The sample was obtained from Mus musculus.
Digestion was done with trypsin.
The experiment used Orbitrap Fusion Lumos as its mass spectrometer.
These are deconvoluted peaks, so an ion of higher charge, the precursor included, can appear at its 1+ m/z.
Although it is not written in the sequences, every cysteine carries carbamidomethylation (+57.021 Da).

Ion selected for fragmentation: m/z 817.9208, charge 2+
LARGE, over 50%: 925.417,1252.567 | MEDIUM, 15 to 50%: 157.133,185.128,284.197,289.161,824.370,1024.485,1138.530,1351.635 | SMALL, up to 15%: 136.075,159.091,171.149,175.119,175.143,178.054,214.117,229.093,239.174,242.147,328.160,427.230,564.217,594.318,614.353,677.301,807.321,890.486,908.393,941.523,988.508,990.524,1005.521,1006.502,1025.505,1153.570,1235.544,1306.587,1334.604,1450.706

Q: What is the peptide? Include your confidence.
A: ALVVNNVTFLCDNR
Match probability: 0.99

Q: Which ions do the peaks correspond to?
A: 175.119 = y1, 289.161 = y2, 564.217 = y4, 677.301 = y5, 824.370 = y6, 925.417 = y7, 1024.485 = y8, 1138.530 = y9, 1252.567 = y10, 1351.635 = y11, 1450.706 = y12, 185.128 = b2, 284.197 = b3, 908.393 = y7-NH3, 1235.544 = y10-NH3, 1334.604 = y11-NH3, 594.318 = b6-NH3, 157.133 = a2, 214.117 = int. VN, 229.093 = int. NN, 328.160 = int. VNN, 427.230 = int. VVNN

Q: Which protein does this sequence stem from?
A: NACHT, LRR and PYD domains-containing protein 4C (Nlrp4c, Q3TKR3), residues 668 to 681.